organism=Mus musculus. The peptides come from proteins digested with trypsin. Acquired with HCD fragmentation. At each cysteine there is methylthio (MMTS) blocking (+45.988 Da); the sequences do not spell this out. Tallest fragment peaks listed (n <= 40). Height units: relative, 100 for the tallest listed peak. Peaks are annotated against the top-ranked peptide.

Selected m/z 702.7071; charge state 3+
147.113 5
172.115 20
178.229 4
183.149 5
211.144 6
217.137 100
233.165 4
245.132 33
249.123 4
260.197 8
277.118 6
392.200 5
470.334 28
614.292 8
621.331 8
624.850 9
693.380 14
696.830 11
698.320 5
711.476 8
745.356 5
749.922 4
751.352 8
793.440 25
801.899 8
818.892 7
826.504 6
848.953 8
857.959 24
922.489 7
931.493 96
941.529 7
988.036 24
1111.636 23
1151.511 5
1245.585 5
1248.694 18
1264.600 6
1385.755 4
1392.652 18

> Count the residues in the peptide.
18 amino acid residues.

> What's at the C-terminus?
K, that is, lysine.

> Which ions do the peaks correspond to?
  147.11 y1
  260.20 y2
  470.33 y4
  711.48 y6
  826.50 y7
  941.53 y8
  1111.64 y10
  1248.69 y11
  624.85 y11²⁺
  1385.76 y12
  693.38 y12²⁺
  749.92 y13²⁺
  793.44 y14²⁺
  857.96 y15²⁺
  931.49 y16²⁺
  621.33 y16³⁺
  988.04 y17²⁺
  245.13 b2
  392.20 b3
  698.32 b12²⁺
  818.89 b14²⁺
  848.95 y15-H2O²⁺
  922.49 y16-H2O²⁺
  217.14 a2
  183.15 int. PL-CO
  211.14 int. PL
  249.12 int. FE-CO
  277.12 int. FE

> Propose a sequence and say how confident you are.
1. MLFESIHHGLDDIQPLIK (prob. 99%)